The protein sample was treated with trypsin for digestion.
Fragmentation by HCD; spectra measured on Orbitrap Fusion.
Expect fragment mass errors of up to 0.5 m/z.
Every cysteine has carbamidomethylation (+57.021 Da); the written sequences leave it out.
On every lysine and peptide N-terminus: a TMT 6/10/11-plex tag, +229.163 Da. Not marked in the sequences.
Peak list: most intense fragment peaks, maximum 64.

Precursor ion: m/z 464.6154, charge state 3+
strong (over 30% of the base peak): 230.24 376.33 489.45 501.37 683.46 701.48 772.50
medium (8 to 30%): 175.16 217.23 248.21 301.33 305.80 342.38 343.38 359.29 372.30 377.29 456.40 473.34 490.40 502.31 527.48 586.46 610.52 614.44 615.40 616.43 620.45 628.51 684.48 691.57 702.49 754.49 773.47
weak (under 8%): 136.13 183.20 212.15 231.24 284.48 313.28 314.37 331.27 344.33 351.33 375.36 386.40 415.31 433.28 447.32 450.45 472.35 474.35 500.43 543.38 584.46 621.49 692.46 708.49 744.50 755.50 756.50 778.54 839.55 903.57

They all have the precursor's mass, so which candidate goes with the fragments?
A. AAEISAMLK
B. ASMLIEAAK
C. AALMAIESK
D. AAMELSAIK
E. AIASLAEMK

Option A, AAEISAMLK. The number of matched b and y ions is 12 for A, 4 for B, 4 for C, 5 for D and 4 for E.

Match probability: 0.99
Ion assignments: y1+ = 376.33, y2+ = 489.45, b3+ = 501.37, b5-H2O+ = 683.46, b5+ = 701.48, b6+ = 772.50, b4+ = 614.44, y3+ = 620.45, a3+ = 473.34, y1+ M+1 = 377.29, b5-H2O++ = 342.38, y2+ M+1 = 490.40, b2+ = 372.30, b3+ M+1 = 502.31, b4+ M+1 = 615.40, b6-H2O+ = 754.49, b1+ = 301.33, b5-H2O+ M+1 = 684.48, b6+ M+1 = 773.47, y4+ = 691.57, b5+ M+1 = 702.49, y1-NH3+ = 359.29, y3+ M+1 = 621.49, b7+ = 903.57, b5++ = 351.33, y2-NH3+ = 472.35, y5+ = 778.54, b6-H2O+ M+1 = 755.50, y4+ M+1 = 692.46